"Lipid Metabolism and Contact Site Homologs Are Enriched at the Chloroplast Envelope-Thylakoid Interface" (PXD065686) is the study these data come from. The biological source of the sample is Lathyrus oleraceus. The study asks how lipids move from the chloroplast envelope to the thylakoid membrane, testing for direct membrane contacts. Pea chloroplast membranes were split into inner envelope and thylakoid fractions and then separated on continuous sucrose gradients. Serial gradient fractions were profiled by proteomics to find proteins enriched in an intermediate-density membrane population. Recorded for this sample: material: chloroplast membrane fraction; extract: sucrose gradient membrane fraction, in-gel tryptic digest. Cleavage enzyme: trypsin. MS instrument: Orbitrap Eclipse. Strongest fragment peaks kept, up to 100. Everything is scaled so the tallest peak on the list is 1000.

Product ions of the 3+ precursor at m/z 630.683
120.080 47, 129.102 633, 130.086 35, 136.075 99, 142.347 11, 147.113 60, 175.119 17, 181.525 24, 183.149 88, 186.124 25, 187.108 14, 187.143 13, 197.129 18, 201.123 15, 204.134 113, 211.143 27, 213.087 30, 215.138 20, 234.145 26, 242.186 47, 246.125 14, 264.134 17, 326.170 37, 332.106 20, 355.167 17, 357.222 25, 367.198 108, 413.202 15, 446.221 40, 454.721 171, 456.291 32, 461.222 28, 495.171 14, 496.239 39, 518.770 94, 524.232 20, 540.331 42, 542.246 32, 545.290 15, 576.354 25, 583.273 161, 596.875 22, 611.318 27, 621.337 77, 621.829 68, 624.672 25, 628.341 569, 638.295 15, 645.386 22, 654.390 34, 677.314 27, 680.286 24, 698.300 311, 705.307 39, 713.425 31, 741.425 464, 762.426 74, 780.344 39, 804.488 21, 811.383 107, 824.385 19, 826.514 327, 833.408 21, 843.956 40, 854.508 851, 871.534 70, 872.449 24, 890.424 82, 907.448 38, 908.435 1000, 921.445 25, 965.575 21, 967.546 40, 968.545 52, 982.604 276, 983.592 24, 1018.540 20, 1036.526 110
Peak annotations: 147.113 y1+, 204.134 y2+, 367.198 y3+, 496.239 y4+, 583.273 y5+, 698.300 y6+, 811.383 y7+, 908.435 y8+, 454.721 y8++, 1036.526 y9+, 518.770 y9++, 357.222 b3+, 456.291 b4+, 628.341 b6+, 741.425 b7+, 854.508 b8+, 982.604 b9+, 540.331 b10++, 596.875 b11++, 654.390 b12++, 762.426 b14++, 843.956 b15++, 129.102 y1-H2O+, 130.086 y1-NH3+, 186.124 y2-H2O+, 187.108 y2-NH3+, 680.286 y6-H2O+, 890.424 y8-H2O+, 611.318 b6-NH3+, 965.575 b9-NH3+, 645.386 b12-H2O++, 826.514 a8+, 624.672 precursor-H2O+++, 183.149 int PL-CO, 201.123 int TV, 211.143 int PL, 242.186 int LK, 326.170 int PLN[Deamidated], 332.106 int N[Deamidated]SE, 413.202 int PLN[Deamidated]S, 495.171 int N[Deamidated]SEY, 542.246 int PLN[Deamidated]SE, 705.307 int PLN[Deamidated]SEY, 136.075 imm. Y
Best hit: RTVVGDLLKPLN[Deamidated]SEYGK
Match probability: 99%
PTMs: deamidation on N12
Monoisotopic mass: 1889.0258 Da
Share of listed intensity explained: 87%
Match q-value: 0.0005
Organism: Pisum sativum